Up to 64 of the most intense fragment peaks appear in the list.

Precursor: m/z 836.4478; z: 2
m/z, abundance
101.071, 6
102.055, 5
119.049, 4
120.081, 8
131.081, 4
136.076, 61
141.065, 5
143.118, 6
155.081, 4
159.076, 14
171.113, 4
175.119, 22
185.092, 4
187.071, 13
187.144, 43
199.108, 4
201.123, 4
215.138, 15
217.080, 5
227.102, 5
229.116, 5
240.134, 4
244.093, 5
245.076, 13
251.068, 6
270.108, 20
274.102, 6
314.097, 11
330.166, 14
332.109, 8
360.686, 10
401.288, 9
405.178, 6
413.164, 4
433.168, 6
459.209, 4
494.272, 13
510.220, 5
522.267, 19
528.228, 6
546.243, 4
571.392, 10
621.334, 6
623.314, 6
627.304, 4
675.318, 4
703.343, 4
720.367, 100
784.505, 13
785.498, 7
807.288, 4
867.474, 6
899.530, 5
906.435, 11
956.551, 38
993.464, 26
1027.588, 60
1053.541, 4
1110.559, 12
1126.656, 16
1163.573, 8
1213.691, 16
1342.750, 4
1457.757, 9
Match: TLDESVAGDNVGILLR, probability 99%
Formula: C71H122N20O26
Calculated mass: 1670.8839 Da
Matched intensity: 45%
Backbone bonds with an ion: 11 of 15
Source protein: Elongation factor Tu, chloroplastic (tufA, P56292)
Position in protein: 275-290
Taxon: Chlorella vulgaris
Measured neutral mass: 1670.881 Da
Stretches of unproven order: T1-L2, N10-V11, G12-I13
Annotation: y10 1027.588 | a2 187.144 | y9 956.551 | y1 175.119 | y12 1213.691 | y11 1126.656 | b2 215.138 | b3 330.166 | y7 784.505 | int. DE 245.076 | int. DES-18 314.097 | y5 571.392 | y14 1457.757 | y3 401.288 | int. DES 332.109 | int. VA-28 143.118 | b5-18 528.228 | imm(E) 102.055 | y8 899.530 | int. LD 229.116 | int. ES 217.080 | int. AGD 244.093 | int. VA 171.113 | b5 546.243 | int. LD-28 201.123 | b6-18 627.304 | b4 459.209

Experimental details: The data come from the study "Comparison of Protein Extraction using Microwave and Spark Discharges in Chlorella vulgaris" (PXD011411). Sample from Chlorella vulgaris. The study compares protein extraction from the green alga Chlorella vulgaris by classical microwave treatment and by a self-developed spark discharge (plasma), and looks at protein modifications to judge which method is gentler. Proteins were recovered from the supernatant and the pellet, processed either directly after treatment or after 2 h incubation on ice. Protease used: trypsin. Fragment spectra were generated by HCD and measured on Q Exactive.